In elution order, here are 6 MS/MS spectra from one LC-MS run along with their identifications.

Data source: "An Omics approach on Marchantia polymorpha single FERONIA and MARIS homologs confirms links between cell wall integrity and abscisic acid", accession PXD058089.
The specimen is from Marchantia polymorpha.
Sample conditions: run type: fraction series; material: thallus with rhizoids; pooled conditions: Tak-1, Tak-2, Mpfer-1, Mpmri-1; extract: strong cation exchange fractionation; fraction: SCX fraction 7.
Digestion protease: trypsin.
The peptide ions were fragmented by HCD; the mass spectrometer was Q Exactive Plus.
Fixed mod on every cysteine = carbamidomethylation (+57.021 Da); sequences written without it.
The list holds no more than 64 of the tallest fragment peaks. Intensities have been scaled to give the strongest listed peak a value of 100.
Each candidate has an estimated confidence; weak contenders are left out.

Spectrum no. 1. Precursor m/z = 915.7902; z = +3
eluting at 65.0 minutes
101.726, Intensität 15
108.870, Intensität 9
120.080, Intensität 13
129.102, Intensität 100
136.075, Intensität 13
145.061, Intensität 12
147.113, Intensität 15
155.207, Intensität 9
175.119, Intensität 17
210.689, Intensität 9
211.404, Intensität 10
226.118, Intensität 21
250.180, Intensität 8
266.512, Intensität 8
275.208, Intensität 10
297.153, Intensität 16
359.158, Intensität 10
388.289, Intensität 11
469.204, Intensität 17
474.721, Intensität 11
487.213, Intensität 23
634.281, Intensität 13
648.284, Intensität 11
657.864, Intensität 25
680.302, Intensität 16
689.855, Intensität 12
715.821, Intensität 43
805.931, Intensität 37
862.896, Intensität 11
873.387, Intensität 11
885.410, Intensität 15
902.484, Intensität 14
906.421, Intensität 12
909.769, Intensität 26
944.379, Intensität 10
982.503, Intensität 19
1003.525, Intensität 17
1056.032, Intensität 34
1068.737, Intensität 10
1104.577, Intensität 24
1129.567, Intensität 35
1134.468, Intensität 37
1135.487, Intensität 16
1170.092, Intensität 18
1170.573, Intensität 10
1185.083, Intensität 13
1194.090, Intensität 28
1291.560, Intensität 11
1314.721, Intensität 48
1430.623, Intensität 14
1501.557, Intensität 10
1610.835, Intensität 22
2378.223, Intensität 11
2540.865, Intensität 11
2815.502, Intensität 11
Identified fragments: 147.113 [y1 +K], 275.208 [y2 +K], 388.289 [y3 +L], 902.484 [y8], 1003.525 [y9 +T], 1104.577 [y10 +T], 1314.721 [y12 +PI], 657.864 [y12++], 1610.835 [y16], 805.931 [y16++], 982.503 [y19++ +TDH], 1056.032 [y20++ +F], 1129.567 [y21++ +F], 359.158 [b3 +DDK], 487.213 [b4 +Q], 634.281 [b5 +F], 1134.468 [b9], 680.302 [b12++ +PGA], 1430.623 [b13 +A], 715.821 [b13++], 129.102 [y1-H2O], 1185.083 [y22-NH3++], 469.204 [b4-H2O], 862.896 [b16-NH3++], 909.769 [precursor-NH3+++], 226.118 [internal-PGA], 297.153 [internal-PGAA], 120.080 [imm. F]
First choice: DDKQFFTDHPGAAPITTAQGEELKK as its M+1 isotope (confidence 99%)
Theoretical neutral mass: 2743.3453 Da; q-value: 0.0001

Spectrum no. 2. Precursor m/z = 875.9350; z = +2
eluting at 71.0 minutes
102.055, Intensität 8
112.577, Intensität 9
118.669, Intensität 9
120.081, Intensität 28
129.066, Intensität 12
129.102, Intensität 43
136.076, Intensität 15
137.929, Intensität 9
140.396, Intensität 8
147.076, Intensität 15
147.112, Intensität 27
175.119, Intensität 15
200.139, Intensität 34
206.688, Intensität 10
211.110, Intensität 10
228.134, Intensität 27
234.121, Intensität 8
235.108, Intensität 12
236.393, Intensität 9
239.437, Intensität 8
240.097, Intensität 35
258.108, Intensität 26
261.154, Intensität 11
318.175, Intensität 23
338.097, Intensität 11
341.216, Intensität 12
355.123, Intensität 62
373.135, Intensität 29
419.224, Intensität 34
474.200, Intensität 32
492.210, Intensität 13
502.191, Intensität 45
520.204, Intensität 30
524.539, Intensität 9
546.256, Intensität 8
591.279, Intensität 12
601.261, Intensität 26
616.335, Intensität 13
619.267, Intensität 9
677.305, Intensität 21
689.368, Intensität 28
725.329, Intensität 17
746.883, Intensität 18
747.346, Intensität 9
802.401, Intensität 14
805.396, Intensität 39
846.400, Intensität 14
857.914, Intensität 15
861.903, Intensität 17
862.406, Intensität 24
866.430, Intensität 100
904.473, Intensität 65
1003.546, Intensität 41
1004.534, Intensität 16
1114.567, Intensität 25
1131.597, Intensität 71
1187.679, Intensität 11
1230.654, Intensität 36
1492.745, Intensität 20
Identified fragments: 147.112 [y1 +K], 261.154 [y2 +N], 318.175 [y3 +G], 419.224 [y4 +T], 677.305 [y6 +EE], 805.396 [y7 +K], 904.473 [y8 +V], 1003.546 [y9 +V], 1131.597 [y10 +Q], 1230.654 [y11 +V], 689.368 [y12++ +F], 1492.745 [y13 +D], 746.883 [y13++], 258.108 [b2 +EQ], 373.135 [b3 +D], 520.204 [b4 +F], 619.267 [b5 +V], 846.400 [b7 +QV], 129.102 [y1-H2O], 1114.567 [y10-NH3], 802.401 [y14-NH3++], 240.097 [b2-H2O], 355.123 [b3-H2O], 502.191 [b4-H2O], 601.261 [b5-H2O], 102.055 [a1], 492.210 [a4], 591.279 [a5], 866.430 [precursor-H2O++], 200.139 [internal-VQ-CO], 228.134 [internal-VQ], 120.081 [imm. F]
First choice: EQDFVQVVKEETGNK as its M+1 isotope (confidence 99%)
Theoretical neutral mass: 1748.8581 Da; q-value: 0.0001

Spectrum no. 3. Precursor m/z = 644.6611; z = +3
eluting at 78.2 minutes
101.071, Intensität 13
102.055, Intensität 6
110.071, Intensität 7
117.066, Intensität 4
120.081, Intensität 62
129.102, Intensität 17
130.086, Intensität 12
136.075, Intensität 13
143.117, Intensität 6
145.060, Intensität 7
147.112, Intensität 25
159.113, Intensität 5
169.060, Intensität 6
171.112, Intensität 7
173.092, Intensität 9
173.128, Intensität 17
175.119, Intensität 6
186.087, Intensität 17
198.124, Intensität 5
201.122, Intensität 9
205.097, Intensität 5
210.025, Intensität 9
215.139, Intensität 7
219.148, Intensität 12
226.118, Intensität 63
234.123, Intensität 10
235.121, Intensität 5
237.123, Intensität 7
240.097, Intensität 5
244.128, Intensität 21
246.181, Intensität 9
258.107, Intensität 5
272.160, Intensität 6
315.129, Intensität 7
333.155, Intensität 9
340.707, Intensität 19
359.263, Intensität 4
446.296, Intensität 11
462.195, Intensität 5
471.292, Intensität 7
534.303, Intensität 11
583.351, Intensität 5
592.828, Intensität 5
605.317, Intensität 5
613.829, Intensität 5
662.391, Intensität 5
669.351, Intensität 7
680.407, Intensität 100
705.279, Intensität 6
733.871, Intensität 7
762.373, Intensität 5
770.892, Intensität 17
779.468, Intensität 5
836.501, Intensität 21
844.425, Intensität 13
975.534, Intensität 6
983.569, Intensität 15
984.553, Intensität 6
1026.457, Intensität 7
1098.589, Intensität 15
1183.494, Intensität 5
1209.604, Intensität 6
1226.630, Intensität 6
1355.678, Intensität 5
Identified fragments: 147.112 [y1 +K], 246.181 [y2 +V], 359.263 [y3 +L], 446.296 [y4 +S], 583.351 [y5 +H], 680.407 [y6 +P], 340.707 [y6++], 779.468 [y7 +V], 836.501 [y8 +G], 983.569 [y9 +F], 1098.589 [y10 +D], 613.829 [y11++ +Q], 1355.678 [y12 +E], 770.892 [y14++ +GQ], 844.425 [y15++ +F], 145.060 [b2 +GS], 244.128 [b3 +V], 129.102 [y1-H2O], 130.086 [y1-NH3], 215.139 [y4-NH3++], 662.391 [y6-H2O], 605.317 [y11-NH3++], 669.351 [y12-H2O++], 733.871 [y13-NH3++], 762.373 [y14-NH3++], 226.118 [b3-H2O], 117.066 [a2], 173.128 [internal-SL-CO], 186.087 [internal-GQ], 201.122 [internal-SL], 205.097 [internal-FG], 240.097 [internal-QE-H2O], 258.107 [internal-QE], 315.129 [internal-GQE], 333.155 [internal-FGQ], 462.195 [internal-FGQE], 534.303 [internal-PHSLV], 101.071 [imm. Q], 102.055 [imm. E], 110.071 [imm. H], 120.081 [imm. F]
First choice: GSVFGQEQDFGVPHSLVK as its M+1 isotope (confidence 99%)
Theoretical neutral mass: 1929.9585 Da; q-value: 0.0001

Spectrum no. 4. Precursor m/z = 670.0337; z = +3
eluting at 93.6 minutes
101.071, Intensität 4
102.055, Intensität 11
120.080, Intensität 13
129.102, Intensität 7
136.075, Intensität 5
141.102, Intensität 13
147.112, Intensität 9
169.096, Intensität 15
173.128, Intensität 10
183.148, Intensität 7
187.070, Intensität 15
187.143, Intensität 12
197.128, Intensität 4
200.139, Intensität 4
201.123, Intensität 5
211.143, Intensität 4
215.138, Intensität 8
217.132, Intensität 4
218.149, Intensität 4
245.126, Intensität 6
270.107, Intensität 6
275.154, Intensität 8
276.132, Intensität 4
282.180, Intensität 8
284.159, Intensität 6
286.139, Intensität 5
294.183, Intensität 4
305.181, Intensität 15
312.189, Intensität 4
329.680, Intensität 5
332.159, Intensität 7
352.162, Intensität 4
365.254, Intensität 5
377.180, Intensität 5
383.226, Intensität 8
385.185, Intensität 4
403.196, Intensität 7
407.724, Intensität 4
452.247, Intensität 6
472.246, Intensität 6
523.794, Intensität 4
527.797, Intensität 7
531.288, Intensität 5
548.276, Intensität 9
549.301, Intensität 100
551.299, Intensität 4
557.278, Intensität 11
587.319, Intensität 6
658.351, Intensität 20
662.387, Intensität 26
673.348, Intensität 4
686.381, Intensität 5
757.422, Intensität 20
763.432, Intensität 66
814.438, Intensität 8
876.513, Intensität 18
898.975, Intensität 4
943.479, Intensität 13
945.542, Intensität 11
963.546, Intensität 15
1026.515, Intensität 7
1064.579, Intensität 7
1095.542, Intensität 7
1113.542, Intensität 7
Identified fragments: 147.112 [y1 +K], 218.149 [y2 +A], 305.181 [y3 +S], 452.247 [y4 +F], 549.301 [y5 +P], 275.154 [y5++], 662.387 [y6 +L], 763.432 [y7 +T], 876.513 [y8 +L], 963.546 [y9 +S], 1064.579 [y10 +T], 169.096 [b2 +AP], 282.180 [b3 +I], 383.226 [b4 +T], 658.351 [b6 +FQ], 757.422 [b7 +V], 814.438 [b8 +G], 943.479 [b9 +E], 129.102 [y1-H2O], 200.139 [y2-H2O], 201.123 [y2-NH3], 531.288 [y5-H2O], 945.542 [y9-H2O], 523.794 [y10-H2O++], 1026.515 [b10-H2O], 1113.542 [b11-H2O], 141.102 [a2], 183.148 [internal-PI-CO], 187.070 [internal-GE], 187.143 [internal-IT-CO], 197.128 [internal-IT-H2O], 211.143 [internal-PI], 215.138 [internal-IT], 217.132 [internal-PF-CO], 245.126 [internal-PF], 276.132 [internal-FQ], 286.139 [internal-VGE], 312.189 [internal-PIT], 332.159 [internal-PFS], 377.180 [internal-TFQ], 403.196 [internal-PFSA], 587.319 [internal-PITFQ], 686.381 [internal-PITFQV], 101.071 [imm. Q], 102.055 [imm. E], 120.080 [imm. F]
First choice: APITFQVGETSLTLPFSAK as its M+1 isotope (confidence 98%)
Theoretical neutral mass: 2006.0724 Da; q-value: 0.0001

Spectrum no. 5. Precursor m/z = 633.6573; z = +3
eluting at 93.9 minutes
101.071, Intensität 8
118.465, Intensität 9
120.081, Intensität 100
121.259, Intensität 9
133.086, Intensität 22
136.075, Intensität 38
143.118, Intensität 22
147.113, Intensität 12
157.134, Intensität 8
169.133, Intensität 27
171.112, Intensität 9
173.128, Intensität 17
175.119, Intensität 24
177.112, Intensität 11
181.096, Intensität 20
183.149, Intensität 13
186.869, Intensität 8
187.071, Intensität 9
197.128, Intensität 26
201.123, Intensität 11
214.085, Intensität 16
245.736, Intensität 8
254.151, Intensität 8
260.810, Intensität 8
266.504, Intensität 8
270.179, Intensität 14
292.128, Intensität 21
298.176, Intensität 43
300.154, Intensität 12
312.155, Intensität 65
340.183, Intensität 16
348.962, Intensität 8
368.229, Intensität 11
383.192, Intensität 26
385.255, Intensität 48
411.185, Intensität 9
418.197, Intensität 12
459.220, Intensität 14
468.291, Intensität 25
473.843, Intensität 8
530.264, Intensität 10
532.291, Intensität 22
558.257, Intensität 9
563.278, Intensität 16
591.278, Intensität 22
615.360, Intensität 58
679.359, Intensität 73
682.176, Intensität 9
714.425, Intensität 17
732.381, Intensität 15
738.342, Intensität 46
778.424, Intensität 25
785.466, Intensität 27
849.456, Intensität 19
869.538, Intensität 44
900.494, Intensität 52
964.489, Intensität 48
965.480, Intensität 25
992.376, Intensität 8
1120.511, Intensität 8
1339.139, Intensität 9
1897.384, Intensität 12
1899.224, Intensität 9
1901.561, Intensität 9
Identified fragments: 175.119 [y1 +R], 385.255 [y3 +PI], 532.291 [y4 +M[+15.9949]], 679.359 [y5 +F], 340.183 [y5++], 778.424 [y6 +V], 849.456 [y7 +A], 964.489 [y8 +D], 292.128 [b2 +YQ], 591.278 [b5 +EGL], 738.342 [b6 +F], 1120.511 [b10], 368.229 [y3-NH3], 468.291 [y4-CH4SO], 615.360 [y5-CH4SO], 714.425 [y6-CH4SO], 785.466 [y7-CH4SO], 900.494 [y8-CH4SO], 563.278 [a5], 300.154 [internal-EGL], 312.155 [internal-PVD], 383.192 [internal-PVDA], 459.220 [internal-FPVD], 101.071 [imm. Q], 120.081 [imm. F], 136.075 [imm. Y]
First choice: YQEGLFPVDAVFM[+15.9949]PIR as its M+1 isotope (confidence 99%)
Theoretical neutral mass: 1896.9444 Da; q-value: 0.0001

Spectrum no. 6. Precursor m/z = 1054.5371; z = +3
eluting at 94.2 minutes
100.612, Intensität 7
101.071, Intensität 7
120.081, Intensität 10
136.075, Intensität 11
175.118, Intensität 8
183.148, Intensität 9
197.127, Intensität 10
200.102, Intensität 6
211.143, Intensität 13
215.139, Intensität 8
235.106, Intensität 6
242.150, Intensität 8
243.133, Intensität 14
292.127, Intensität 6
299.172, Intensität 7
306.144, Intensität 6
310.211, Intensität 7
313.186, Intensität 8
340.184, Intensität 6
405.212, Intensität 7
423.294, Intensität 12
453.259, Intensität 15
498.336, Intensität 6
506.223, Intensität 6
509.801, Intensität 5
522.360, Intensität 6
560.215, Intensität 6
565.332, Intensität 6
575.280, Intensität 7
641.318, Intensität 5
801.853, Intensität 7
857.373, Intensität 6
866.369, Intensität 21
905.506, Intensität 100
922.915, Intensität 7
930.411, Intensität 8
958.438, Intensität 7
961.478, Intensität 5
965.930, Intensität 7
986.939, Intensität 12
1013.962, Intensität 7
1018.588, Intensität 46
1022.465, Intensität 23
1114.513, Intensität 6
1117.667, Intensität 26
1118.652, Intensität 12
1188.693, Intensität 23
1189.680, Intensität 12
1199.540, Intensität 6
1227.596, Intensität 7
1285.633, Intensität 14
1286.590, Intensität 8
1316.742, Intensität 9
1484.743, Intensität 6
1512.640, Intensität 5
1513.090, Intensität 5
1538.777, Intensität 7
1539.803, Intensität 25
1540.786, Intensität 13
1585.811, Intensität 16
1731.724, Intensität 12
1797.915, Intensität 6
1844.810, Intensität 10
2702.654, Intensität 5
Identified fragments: 565.332 [y5], 905.506 [y9], 453.259 [y9++], 1018.588 [y10 +L], 509.801 [y10++], 1117.667 [y11 +V], 1188.693 [y12 +A], 1316.742 [y13 +Q], 243.133 [b2 +IE], 1285.633 [b11], 801.853 [b14++ +SDD], 1731.724 [b15 +E], 866.369 [b15++], 1844.810 [b16 +L], 922.915 [b16++], 986.939 [b17++ +Q], 1022.465 [b18++ +A], 1227.596 [b22++], 857.373 [b15-H2O++], 1013.962 [b18-NH3++], 215.139 [a2], 183.148 [internal-LP-CO], 200.102 [internal-QA], 211.143 [internal-LP], 235.106 [internal-AY], 242.150 [internal-LQ], 299.172 [internal-QAV], 306.144 [internal-AAY], 310.211 [internal-VLP], 313.186 [internal-LQA], 575.280 [internal-PTAAYA], 101.071 [imm. Q], 136.075 [imm. Y]
First choice: IEEESEGLRELSDDELQAVLPTAAYALAK as its M+1 isotope (confidence 90%)
Theoretical neutral mass: 3159.5823 Da; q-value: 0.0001